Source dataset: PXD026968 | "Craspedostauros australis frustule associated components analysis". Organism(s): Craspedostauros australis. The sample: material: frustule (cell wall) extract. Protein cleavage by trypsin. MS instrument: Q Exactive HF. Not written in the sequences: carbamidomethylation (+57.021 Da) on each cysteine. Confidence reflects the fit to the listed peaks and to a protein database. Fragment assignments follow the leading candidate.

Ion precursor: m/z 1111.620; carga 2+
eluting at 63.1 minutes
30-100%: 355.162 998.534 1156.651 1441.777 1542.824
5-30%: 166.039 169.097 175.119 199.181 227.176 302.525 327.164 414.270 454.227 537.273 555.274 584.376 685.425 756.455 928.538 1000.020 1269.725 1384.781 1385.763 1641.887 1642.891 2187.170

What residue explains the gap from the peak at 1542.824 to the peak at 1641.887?
A gap of 99.063 fits valine (V), residue mass 99.068.

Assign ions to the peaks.
| m/z | ion |
|---|---|
| 414.270 | y4 |
| 584.376 | y6 |
| 685.425 | y7 |
| 756.455 | y8 |
| 928.538 | y10 |
| 1156.651 | y12 |
| 1269.725 | y13 |
| 1384.781 | y14 |
| 1441.777 | y15 |
| 1542.824 | y16 |
| 1641.887 | y17 |
| 998.534 | y21^2 |
| 227.176 | b2 |
| 199.181 | a2 |
| 169.097 | PA internal |
| 355.162 | PAGE internal |
| 454.227 | PAGEV internal |
| 555.274 | PAGEVT internal |
| 1642.891 | y17 M+1 |

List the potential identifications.
1) LIPAGEVTGDLDLTAATGLGPLK: very high

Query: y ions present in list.
y4, y6, y7, y8, y10, y12, y13, y14, y15, y16, y17 and y21.